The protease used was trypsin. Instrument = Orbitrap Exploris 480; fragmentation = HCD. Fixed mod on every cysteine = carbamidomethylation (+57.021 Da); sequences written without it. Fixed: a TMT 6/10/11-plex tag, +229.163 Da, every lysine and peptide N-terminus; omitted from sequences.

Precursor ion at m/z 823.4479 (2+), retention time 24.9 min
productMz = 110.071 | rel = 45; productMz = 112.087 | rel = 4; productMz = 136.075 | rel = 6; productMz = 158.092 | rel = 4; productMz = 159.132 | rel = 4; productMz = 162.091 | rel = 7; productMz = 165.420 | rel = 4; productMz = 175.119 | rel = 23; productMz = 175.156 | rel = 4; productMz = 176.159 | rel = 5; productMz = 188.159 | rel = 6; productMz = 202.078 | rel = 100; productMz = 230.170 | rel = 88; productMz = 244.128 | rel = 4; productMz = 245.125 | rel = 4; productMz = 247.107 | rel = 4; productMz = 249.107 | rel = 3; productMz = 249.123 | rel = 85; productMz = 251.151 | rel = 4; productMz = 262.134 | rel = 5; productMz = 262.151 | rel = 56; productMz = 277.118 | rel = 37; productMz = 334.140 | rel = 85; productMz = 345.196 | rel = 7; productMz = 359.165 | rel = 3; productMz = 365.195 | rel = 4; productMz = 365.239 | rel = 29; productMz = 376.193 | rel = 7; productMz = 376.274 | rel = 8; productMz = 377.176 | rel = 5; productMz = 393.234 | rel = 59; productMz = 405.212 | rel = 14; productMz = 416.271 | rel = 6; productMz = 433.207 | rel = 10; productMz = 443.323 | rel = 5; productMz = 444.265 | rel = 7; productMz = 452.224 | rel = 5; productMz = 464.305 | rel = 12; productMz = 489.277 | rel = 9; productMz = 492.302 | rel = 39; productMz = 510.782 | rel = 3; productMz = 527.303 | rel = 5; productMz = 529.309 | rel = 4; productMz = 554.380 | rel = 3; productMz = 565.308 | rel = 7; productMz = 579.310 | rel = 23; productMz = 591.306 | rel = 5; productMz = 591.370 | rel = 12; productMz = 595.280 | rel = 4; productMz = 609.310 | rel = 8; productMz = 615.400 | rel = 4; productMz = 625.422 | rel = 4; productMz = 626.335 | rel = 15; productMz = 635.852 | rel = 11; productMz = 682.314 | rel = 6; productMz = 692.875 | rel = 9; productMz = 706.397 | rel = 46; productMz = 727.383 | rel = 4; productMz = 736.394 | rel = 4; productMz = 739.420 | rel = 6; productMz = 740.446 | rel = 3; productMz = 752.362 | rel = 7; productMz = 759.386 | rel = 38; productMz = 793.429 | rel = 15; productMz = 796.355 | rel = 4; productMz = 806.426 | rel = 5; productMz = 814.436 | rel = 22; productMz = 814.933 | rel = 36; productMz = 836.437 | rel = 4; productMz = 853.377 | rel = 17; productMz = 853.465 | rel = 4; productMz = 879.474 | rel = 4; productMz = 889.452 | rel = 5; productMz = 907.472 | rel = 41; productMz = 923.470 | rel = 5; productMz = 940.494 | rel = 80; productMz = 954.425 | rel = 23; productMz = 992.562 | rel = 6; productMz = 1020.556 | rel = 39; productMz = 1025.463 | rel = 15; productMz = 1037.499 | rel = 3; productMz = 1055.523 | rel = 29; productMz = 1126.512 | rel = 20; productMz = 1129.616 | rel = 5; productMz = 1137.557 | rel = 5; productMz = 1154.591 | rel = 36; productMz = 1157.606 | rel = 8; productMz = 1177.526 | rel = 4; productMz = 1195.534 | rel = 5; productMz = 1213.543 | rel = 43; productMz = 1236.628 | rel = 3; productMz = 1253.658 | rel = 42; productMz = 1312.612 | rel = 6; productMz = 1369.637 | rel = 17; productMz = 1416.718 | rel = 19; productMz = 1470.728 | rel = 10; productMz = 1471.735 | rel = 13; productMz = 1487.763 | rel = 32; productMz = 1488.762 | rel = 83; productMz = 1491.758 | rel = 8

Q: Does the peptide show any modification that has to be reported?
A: No, none to report.

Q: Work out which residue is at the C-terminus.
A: Residue: arginine (R).

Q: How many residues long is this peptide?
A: Peptide length = 12 residues.

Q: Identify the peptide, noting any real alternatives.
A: YVVDSNIHLNSR
Reliability: near certain
Could also be: none

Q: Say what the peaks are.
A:
175.12 → y1
262.15 → y2
376.19 → y3
489.28 → y4
626.34 → y5
739.42 → y6
853.47 → y7
940.49 → y8
1055.52 → y9
1154.59 → y10
1253.66 → y11
393.23 → b1
492.30 → b2
591.37 → b3
706.40 → b4
793.43 → b5
907.47 → b6
1020.56 → b7
1157.61 → b8
579.31 → b8^2
635.85 → b9^2
692.88 → b10^2
736.39 → b11^2
158.09 → y1-NH3
245.13 → y2-NH3
359.17 → y3-NH3
609.31 → y5-NH3
836.44 → y7-NH3
923.47 → y8-NH3
1137.56 → y10-NH3
1236.63 → y11-NH3
889.45 → b6-H2O
727.38 → b11-H2O^2
365.24 → a1
464.31 → a2
879.47 → a6
992.56 → a7
1129.62 → a8
814.44 → p-H2O^2
814.93 → p-NH3^2
251.15 → IH internal
365.20 → NIH internal
452.22 → SNIH internal
110.07 → Imm-H
112.09 → Imm-R-NH3
136.08 → Imm-Y
230.17 → cleaved tag

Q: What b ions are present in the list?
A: b1, b2, b3, b4, b5, b6, b7, b8, b9, b10 and b11.

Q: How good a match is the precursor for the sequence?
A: The error is +1.6 ppm relative to the theoretical m/z of 823.4466.

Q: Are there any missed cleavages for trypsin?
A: Zero missed sites.

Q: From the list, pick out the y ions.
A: y1, y2, y3, y4, y5, y6, y7, y8, y9, y10 and y11.